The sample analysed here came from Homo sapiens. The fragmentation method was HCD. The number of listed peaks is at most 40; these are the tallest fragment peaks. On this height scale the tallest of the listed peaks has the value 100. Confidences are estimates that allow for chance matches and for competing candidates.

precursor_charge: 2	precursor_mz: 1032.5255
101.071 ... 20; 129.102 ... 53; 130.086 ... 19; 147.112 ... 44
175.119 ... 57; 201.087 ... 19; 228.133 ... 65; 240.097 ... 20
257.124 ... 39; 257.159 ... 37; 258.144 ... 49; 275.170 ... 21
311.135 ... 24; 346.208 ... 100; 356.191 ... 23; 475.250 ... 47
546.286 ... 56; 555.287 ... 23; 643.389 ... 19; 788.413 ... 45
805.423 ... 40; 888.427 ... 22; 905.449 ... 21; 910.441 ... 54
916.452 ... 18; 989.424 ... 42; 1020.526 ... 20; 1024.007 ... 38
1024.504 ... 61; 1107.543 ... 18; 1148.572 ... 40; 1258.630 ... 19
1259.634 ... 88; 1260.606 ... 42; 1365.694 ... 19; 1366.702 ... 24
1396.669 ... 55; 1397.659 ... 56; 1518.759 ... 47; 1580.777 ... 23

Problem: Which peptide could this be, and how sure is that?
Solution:
* VQQQALHSQQQLEAEAQK (prob. 99%)

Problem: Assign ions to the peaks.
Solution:
Q immonium: 101.071
y1-H2O: 129.102
y1-NH3: 130.086
y1: 147.112
EA internal: 201.087
b2: 228.133
QQ internal: 257.124
y2-H2O: 257.159
y2-NH3: 258.144
y2: 275.170
y3: 346.208
b3: 356.191
y4: 475.250
y5: 546.286
b5: 555.287
y7: 788.413
b7: 805.423
y16-NH3(2+): 910.441
b9: 1020.526
p-NH3(2+): 1024.007
p-NH3(2+) iso1: 1024.504
b10: 1148.572
b11-H2O: 1258.630
y11: 1259.634
y12: 1396.669
b13: 1518.759
y14: 1580.777

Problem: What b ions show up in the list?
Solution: b2, b3, b5, b7, b9, b10 and b13.

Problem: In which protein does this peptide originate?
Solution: Pericentrin (PCNT, O95613), residues 2811 to 2828.